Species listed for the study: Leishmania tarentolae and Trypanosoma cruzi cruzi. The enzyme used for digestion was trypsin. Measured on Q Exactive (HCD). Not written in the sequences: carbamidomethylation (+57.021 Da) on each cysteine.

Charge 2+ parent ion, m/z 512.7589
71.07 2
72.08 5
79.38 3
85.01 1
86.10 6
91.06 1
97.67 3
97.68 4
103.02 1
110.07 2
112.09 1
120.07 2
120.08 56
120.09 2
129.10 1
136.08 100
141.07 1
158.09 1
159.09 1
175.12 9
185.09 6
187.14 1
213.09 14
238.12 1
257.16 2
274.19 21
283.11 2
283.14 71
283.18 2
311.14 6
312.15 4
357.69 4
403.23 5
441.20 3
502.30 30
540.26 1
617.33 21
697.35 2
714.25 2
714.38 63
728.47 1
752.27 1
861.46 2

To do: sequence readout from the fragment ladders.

The precursor ion (m/z 512.7589, charge 2+) has a neutral mass of 1023.503 Da.

The y series is read from the C-terminus and starts from water plus a proton (19.018):
y1 175.12: +156.10 = R
y2 274.19: +99.07 = V
y3 403.23: +129.04 = E
y4 502.30: +99.07 = V
y5 617.33: +115.03 = D
y6 714.38: +97.05 = P
Step from the final y ion to the whole peptide (MH+): 310.13 = possibly F + Y (order not shown)

Combined: (310.13 Da)PDVEVR. These steps give only the mass of each gap.

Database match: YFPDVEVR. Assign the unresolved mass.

YF weighs 310.132, for the gap of 310.13.
Its calculated mass is 1023.503 Da, and the precursor gives 1023.503.

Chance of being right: 0.99
Explained peaks: 72.08: immonium V; 112.09: immonium R-NH3; 120.08: immonium F; 136.08: immonium Y; 158.09: y1-NH3; 175.12: y1; 185.09: internal PD-CO; 213.09: internal PD; 257.16: y2-NH3; 274.19: y2; 283.14: a2; 311.14: b2; 312.15: internal PDV; 357.69: y6^2+; 403.23: y3; 441.20: internal PDVE; 502.30: y4; 540.26: internal PDVEV; 617.33: y5; 697.35: y6-NH3; 714.38: y6